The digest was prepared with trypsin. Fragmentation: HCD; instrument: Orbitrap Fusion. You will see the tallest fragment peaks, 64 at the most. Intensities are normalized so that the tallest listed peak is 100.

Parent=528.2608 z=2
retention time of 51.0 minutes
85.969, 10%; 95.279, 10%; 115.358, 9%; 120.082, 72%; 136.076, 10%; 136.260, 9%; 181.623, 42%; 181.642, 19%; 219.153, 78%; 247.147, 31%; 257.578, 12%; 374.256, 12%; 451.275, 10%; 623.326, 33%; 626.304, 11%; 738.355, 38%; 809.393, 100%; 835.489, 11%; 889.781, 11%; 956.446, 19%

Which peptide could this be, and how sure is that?
VFAN(+0.98)GDIYR (confidence 0.99)

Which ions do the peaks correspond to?
| m/z | ion |
|---|---|
| 120.082 | immonium F |
| 136.076 | immonium Y |
| 219.153 | a2 |
| 247.147 | b2 |
| 451.275 | y3 |
| 623.326 | y5 |
| 738.355 | y6 |
| 809.393 | y7 |

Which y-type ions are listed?
y3, y5, y6 and y7.

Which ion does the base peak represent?
Peak m/z 809.393 -> y7: the last 7 residues (ANGDIYR), charge 1+.

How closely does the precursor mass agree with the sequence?
Since the calculated m/z is 528.2615, the error works out to -1.2 ppm.